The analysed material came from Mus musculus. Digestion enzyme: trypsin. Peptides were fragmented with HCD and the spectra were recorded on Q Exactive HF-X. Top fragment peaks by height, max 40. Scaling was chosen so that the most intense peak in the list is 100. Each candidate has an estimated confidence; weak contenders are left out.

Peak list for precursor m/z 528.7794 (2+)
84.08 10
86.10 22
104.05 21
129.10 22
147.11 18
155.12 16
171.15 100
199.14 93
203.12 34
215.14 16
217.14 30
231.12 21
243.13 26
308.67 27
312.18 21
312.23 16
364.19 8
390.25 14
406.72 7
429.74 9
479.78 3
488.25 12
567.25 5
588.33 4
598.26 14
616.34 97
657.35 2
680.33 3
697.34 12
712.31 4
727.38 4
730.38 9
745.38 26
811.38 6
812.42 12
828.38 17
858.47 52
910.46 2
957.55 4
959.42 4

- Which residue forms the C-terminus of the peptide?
  Lysine (K)

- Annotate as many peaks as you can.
  y1 = 147.11, y5 = 588.33, y7 = 812.42, y7^2 = 406.72, b5 = 598.26, b6 = 712.31, b7 = 811.38, b8 = 910.46, y1-H2O = 129.10, a2 = 217.14, Imm-K-NH3 = 84.08, Imm-L/I = 86.10, Imm-M = 104.05

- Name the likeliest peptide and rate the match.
  MLSHENVVK [secure]
Likely co-fragmented peptide: VVLEPESRK (2+, m/z 528.81): b2 = 199.14, b3 = 312.23, y3 = 390.25, y5 = 616.34, y6 = 745.38, y7 = 858.47